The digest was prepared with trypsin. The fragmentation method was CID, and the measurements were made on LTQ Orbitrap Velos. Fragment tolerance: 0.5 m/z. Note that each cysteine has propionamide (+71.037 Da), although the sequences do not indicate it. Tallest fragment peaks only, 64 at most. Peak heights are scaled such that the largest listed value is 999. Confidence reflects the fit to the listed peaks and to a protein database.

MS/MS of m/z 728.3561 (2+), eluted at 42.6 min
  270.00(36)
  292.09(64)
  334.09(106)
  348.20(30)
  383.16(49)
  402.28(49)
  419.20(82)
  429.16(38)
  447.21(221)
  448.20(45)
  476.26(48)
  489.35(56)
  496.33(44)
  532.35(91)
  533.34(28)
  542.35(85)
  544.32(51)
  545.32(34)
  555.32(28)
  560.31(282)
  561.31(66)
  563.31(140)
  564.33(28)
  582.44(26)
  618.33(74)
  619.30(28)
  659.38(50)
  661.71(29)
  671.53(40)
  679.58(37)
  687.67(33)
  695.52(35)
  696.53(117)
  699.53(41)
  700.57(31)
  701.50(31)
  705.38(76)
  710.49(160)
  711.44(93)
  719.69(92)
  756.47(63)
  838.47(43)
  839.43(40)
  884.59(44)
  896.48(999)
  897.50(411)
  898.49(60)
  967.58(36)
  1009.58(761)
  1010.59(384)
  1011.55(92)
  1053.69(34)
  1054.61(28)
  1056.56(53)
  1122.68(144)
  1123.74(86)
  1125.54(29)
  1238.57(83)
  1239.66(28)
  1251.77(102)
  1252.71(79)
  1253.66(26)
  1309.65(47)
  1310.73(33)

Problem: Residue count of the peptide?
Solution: The peptide has 13 residues.

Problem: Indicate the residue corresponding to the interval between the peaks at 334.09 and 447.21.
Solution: A residue mass of 113.08, that of leucine or isoleucine (L/I), matches the observed gap of 113.12.

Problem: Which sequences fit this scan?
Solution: GM(ox)EIIYDESALAK
ID confidence: confident

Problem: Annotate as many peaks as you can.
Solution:
m/z 896.48: y8
m/z 1009.58: y9
m/z 897.50: y8 isotope
m/z 1010.59: y9 isotope
m/z 560.31: b5
m/z 447.21: b4
m/z 1122.68: y10
m/z 334.09: b3
m/z 1251.77: y11
m/z 719.69: precursor-H2O++
m/z 532.35: a5
m/z 1123.74: y10 isotope
m/z 542.35: b5-H2O
m/z 1238.57: b11
m/z 419.20: a4
m/z 1252.71: y11 isotope
m/z 705.38: b6-H2O
m/z 618.33: y6
m/z 561.31: b5 isotope
m/z 489.35: y5
m/z 402.28: y4
m/z 1309.65: b12
m/z 448.20: b4 isotope
m/z 838.47: b7
m/z 429.16: b4-H2O
m/z 967.58: b8
m/z 1310.73: b12 isotope
m/z 1125.54: b10
m/z 1239.66: b11 isotope
m/z 619.30: y6 isotope

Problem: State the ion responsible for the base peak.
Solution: m/z 896.48 is y8: the last 8 residues (YDESALAK), charge 1+.

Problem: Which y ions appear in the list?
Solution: y4, y5, y6, y8, y9, y10 and y11.